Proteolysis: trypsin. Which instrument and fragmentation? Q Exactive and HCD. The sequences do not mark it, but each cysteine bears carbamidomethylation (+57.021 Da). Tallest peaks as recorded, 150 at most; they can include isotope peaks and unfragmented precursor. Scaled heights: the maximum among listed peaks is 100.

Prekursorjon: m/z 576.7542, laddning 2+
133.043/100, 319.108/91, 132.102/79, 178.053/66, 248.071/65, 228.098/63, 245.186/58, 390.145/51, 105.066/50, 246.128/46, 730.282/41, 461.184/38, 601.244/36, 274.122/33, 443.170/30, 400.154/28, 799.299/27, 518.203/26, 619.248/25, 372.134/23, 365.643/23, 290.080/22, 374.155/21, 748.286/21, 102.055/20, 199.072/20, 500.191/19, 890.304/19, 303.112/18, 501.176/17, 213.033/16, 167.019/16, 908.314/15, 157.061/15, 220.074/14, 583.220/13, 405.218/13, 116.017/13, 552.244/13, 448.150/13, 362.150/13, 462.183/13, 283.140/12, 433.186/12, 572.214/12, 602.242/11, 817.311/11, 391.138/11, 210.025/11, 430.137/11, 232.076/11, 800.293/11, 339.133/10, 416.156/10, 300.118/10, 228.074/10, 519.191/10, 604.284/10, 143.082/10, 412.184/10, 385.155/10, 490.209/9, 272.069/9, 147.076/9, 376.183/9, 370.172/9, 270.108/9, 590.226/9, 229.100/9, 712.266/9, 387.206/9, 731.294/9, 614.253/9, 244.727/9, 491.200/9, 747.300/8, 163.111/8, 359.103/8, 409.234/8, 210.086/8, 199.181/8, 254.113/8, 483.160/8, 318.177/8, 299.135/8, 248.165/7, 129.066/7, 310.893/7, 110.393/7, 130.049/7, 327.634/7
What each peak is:
| m/z | ion |
|---|---|
| 132.102 | y1 |
| 245.186 | y2 |
| 405.218 | y3 |
| 248.071 | b2 |
| 319.108 | b3 |
| 390.145 | b4 |
| 461.184 | b5 |
| 518.203 | b6 |
| 619.248 | b7 |
| 387.206 | y3-H2O |
| 372.134 | b4-H2O |
| 443.170 | b5-H2O |
| 500.191 | b6-H2O |
| 601.244 | b7-H2O |
| 730.282 | b8-H2O |
| 220.074 | a2 |
| 362.150 | a4 |
| 433.186 | a5 |
| 490.209 | a6 |
| 303.112 | int(CAA) |
| 448.150 | int(GTEC) |
| 102.055 | imm E |
| 133.043 | imm C(cam) |
| 462.183 | b5 isotope |
| 602.242 | b7-H2O isotope |
Candidates:
#1 SCAAAGTECLI - 0.99
PTMs: only the fixed ones | Elemental formula: C45H77N13O18S2 | Monoisotopic mass: 1151.4951 Da | Error: -1.1 ppm | Matched intensity: 46% | Cleavages seen: 9 of 10 | Protein: Trypsin (P00761) | Protein positions: 116-126